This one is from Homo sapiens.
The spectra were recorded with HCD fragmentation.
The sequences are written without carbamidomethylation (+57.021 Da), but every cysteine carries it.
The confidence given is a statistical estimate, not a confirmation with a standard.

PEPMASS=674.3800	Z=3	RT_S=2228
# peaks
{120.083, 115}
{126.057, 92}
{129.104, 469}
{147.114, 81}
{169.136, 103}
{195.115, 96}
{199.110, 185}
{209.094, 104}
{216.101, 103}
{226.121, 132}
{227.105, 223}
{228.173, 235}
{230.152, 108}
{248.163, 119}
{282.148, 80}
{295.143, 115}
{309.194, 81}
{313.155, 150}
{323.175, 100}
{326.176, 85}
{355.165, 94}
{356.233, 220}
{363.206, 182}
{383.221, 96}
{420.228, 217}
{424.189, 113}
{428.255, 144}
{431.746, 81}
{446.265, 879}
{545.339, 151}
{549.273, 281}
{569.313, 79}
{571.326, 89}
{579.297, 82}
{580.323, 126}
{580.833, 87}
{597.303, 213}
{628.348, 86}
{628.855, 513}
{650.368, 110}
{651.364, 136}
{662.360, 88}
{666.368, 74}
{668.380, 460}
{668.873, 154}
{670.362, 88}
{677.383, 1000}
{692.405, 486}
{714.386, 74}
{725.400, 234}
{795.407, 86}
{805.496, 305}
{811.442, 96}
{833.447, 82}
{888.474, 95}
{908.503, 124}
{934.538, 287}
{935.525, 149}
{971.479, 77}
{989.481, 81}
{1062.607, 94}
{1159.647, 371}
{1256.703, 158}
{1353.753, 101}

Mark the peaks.
* 147.114 = y1
* 248.163 = y2
* 446.265 = y4
* 545.339 = y5
* 692.405 = y6
* 805.496 = y7
* 934.538 = y8
* 1159.647 = y10
* 580.323 = y10^2
* 1256.703 = y11
* 628.855 = y11^2
* 1353.753 = y12
* 677.383 = y12^2
* 228.173 = b2
* 356.233 = b3
* 668.380 = b6
* 383.221 = b7^2
* 431.746 = b8^2
* 129.104 = y1-H2O
* 230.152 = y2-H2O
* 428.255 = y4-H2O
* 571.326 = y10-H2O^2
* 668.873 = y12-NH3^2
* 888.474 = y16-H2O^2
* 650.368 = b6-H2O
* 195.115 = PP internal
* 199.110 = PT internal
* 216.101 = SQ internal
* 226.121 = QP internal
* 295.143 = QPS-H2O internal
* 313.155 = QPS internal
* 323.175 = QPP internal
* 355.165 = PQE internal
* 420.228 = QPPP internal
* 549.273 = PPPQE internal
* 662.360 = PPPQEI internal
* 714.386 = PQEIFV internal
* 120.083 = Imm-F

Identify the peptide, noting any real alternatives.
VKQPSQPPPQEIFVPTTK (99%)

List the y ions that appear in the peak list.
y1, y2, y4, y5, y6, y7, y8, y10, y11 and y12.

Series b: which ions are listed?
b2, b3, b6, b7 and b8.

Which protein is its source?
Small proline-rich protein 3 (SPRR3, Q9UBC9), residues 21 to 38.

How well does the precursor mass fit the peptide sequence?
The calculated m/z equals 674.3737; accordingly, the error equals +9.3 ppm.